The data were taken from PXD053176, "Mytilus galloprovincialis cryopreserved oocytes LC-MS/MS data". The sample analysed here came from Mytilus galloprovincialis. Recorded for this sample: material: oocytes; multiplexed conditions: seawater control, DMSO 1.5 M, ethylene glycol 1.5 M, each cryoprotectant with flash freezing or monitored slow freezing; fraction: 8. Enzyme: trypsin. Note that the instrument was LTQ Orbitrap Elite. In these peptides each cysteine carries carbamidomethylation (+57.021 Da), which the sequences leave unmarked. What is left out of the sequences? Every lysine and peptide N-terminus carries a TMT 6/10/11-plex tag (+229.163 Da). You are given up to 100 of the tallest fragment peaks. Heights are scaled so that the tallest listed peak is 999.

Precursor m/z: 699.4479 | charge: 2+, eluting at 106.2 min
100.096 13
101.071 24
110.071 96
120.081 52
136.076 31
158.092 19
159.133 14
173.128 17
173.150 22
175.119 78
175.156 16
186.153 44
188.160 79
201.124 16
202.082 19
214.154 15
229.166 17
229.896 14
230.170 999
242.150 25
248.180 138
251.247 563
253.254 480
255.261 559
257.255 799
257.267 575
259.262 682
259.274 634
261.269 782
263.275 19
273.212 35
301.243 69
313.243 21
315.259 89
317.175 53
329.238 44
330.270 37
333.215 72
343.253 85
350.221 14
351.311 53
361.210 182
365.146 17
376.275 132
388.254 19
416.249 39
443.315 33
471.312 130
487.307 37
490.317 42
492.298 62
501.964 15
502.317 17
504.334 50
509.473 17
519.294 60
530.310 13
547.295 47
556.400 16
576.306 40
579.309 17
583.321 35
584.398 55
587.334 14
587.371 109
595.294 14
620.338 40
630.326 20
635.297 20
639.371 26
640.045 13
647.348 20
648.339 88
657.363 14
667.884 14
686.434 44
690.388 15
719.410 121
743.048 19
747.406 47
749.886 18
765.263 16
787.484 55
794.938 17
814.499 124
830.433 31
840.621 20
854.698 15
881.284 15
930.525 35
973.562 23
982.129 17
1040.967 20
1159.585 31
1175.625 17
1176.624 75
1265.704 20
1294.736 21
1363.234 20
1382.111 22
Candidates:
1. IQIPLNNK	90%
Modified residues: only the fixed ones | Error: +0.3 ppm | Bond coverage: 5 of 7 | Protein match: Amyloid beta A4 protein (MGAL_10B044903, A0A8B6FT12) | Position in protein: 472-479 | Observed mass: 1396.881 Da
Explained peaks: y1 +K (376.275), y2 +N (490.317), y5 +PLN (814.499), b1 +I (343.253), b2 +Q (471.312), b3 +I (584.398), y3-NH3 (587.334), a1 (315.259), a2 (443.315), a3 (556.400), Imm-Q (101.071), tag ion (230.170)